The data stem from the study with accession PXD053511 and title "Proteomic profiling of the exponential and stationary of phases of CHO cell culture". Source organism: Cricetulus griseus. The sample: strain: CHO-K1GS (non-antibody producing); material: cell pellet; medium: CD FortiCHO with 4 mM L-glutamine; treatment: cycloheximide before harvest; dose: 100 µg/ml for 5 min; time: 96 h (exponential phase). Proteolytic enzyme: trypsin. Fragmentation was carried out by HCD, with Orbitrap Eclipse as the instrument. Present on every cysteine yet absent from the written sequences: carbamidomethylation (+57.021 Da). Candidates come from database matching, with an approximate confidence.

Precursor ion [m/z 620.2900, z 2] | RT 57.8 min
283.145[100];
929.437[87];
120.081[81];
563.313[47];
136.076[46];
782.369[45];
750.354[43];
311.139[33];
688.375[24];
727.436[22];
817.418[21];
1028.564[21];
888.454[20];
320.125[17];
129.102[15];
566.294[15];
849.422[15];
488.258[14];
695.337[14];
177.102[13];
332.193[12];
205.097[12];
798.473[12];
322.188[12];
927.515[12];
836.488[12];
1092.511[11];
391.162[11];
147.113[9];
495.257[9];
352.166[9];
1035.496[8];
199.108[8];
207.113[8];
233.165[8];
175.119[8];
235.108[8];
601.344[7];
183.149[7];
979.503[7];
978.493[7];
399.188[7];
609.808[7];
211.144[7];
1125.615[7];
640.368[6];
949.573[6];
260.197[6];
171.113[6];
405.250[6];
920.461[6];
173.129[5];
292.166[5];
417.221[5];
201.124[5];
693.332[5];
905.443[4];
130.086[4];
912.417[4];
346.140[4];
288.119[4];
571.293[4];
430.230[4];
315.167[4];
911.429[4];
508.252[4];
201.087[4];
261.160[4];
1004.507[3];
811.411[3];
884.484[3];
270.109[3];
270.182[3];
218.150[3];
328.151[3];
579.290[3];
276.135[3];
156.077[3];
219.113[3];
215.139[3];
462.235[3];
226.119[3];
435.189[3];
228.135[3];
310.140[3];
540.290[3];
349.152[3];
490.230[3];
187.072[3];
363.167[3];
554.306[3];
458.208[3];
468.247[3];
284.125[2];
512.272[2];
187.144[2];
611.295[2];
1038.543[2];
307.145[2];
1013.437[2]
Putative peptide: GFDAVGNAADFR
ID confidence: 95%
Mods: none | Formula: C54H78N16O18 | Mass error: -2.1 ppm | Intensity explained: 22% | Bonds covered: 9 of 11 | Organism: Cricetulus griseus | Precursor neutral mass: 1238.565 Da
Matched peaks:
| m/z | ion |
|---|---|
| 175.119 | y1 |
| 322.188 | y2 |
| 508.252 | y4 |
| 579.290 | y5 |
| 693.332 | y6 |
| 750.354 | y7 |
| 849.422 | y8 |
| 920.461 | y9 |
| 1035.496 | y10 |
| 205.097 | b2 |
| 320.125 | b3 |
| 391.162 | b4 |
| 490.230 | b5 |
| 177.102 | a2 |
| 363.167 | a4 |
| 462.235 | a5 |
| 228.135 | int(AVG) |
| 120.081 | imm(F) |
Probable second peptide in the scan: FYFSEAYNAK/2 at m/z 620.29, with y1 147.113, y2 218.150, b2 311.139, y3 332.193, b3 458.208, y4 495.257, y5 566.294, y6 695.337, y7 782.369, y8 929.437